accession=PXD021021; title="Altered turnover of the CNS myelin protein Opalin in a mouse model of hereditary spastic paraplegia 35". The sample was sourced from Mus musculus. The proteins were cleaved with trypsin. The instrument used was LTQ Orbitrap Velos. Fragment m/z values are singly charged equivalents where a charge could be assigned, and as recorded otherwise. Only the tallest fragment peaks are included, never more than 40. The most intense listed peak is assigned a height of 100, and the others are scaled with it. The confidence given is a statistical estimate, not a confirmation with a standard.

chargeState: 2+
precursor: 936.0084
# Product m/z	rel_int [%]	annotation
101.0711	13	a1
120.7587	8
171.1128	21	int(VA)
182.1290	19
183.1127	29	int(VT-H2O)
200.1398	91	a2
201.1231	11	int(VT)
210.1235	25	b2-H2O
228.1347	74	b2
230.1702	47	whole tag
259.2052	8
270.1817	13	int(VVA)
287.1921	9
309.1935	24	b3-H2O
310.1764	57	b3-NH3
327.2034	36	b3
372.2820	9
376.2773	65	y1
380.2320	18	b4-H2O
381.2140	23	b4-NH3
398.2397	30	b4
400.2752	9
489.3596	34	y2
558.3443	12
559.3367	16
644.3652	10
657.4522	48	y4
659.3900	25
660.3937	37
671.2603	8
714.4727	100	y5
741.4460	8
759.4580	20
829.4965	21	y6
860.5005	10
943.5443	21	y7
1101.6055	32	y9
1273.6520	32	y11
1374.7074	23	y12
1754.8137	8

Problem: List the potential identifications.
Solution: QVVAVTGDGTNDGPALK(+229.16), probability 99%

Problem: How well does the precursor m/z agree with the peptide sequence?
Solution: From the calculated m/z, 936.0072, an error of +1.3 ppm follows.

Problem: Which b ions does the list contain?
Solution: b2, b3 and b4.

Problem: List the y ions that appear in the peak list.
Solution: y1, y2, y4, y5, y6, y7, y9, y11 and y12.